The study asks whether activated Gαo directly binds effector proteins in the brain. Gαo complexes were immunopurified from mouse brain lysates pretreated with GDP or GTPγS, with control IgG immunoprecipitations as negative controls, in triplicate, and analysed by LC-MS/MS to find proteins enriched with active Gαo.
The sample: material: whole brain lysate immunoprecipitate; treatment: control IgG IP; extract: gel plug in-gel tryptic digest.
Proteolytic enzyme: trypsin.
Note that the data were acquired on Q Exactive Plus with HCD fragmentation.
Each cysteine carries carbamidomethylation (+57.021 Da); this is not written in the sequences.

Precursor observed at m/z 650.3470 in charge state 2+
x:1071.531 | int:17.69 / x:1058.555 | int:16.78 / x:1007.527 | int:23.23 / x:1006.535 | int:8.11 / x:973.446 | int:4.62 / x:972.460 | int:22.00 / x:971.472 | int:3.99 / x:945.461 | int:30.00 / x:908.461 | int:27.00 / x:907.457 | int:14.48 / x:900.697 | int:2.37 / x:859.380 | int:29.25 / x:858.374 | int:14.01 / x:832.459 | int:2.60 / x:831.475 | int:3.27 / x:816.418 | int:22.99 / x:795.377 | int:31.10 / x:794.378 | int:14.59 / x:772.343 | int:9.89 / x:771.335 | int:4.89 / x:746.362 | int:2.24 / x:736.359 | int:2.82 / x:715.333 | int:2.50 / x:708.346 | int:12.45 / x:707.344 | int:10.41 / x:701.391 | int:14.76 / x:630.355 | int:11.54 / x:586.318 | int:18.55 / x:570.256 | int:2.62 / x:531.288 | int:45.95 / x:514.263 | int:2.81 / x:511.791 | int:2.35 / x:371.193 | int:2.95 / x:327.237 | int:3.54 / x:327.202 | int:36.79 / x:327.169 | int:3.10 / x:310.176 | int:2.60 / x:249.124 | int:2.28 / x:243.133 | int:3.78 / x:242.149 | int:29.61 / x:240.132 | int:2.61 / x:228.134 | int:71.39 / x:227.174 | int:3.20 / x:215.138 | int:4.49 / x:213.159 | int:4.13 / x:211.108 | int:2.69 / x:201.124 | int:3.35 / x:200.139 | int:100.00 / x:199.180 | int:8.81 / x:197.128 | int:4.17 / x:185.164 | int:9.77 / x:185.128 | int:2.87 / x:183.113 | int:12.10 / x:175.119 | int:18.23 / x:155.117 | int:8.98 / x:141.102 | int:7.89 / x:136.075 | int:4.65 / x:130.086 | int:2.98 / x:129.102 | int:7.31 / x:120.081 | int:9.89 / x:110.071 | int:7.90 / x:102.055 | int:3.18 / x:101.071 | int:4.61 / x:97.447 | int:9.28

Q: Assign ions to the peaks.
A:
y1 +R 175.119
y5 531.288
y6 +V 630.355
y7 +A 701.391
y8 +D 816.418
y9 +E 945.461
y10 +L 1058.555
y11^2+ +I 586.318
b3 +GAI 242.149
y5-NH3 514.263
a2 101.071
immonium E 102.055

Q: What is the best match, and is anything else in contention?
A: GAILEDAVPSTAR
Chance of being right: 0.99
Alternatives: -

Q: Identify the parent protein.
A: Signal-induced proliferation-associated 1-like protein 2 (Sipa1l2, Q80TE4), residues 546 to 558.

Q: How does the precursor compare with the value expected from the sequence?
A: Since the calculated m/z is 650.3488, the error works out to -2.8 ppm.

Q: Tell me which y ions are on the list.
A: y1, y5, y6, y7, y8, y9, y10 and y11.

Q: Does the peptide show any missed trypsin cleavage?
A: None present.